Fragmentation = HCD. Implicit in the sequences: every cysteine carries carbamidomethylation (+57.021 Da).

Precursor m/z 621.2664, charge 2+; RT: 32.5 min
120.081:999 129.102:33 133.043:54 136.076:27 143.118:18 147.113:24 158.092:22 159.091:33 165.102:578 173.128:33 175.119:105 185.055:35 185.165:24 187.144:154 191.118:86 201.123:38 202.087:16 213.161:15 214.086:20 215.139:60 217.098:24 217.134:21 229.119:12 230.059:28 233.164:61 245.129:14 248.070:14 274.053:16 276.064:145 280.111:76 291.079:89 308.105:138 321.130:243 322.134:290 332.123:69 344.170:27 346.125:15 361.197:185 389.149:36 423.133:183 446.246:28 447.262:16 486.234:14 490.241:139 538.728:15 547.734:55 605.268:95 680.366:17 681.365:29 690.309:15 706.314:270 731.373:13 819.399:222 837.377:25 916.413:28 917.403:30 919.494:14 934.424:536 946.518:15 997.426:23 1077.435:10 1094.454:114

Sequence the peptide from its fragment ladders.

A neutral mass of 1240.518 Da follows from the precursor at m/z 621.2664 with charge 2+.

y series, read from the C-terminus, starting from water plus a proton (19.018):
y1 175.119: +156.101 = R
y2 361.197: +186.078 = W
y3 490.241: +129.044 = E
y4 605.268: +115.027 = D
y5 706.314: +101.046 = T
y6 819.399: +113.085 = L/I
y7 934.424: +115.025 = D
y8 1094.454: +160.030 = C(+57.02)
Delta (MH+ - last y): 147.07 = F

b-ion series, N-terminus onward, starting at 1.007 (a proton):
b2 308.105: +307.098 = possibly C(+57.02) + F (order not shown)
b3 423.133: +115.028 = D

The peptide in the match is FCDLTDEWR, at 1240.518 Da by calculation. Telling L from I takes more than these masses.

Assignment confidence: almost certain
Fragment matches: immonium F 120.081, immonium C(cam) 133.043, y1-NH3 158.092, immonium W 159.091, y1 175.119, internal LT-CO 187.144, internal DL-CO 201.123, internal LT 215.139, internal DL 229.119, internal CD-CO 248.070, internal CD 276.064, a2 280.111, b2 308.105, y2-NH3 344.170, internal TDE 346.125, y2 361.197, internal CDL 389.149, b3 423.133, y3 490.241, y8-H2O²⁺ 538.728, y8²⁺ 547.734, y4 605.268, y5 706.314, y6 819.399, y7-H2O 916.413, y7-NH3 917.403, y7 934.424, y8-NH3 1077.435, y8 1094.454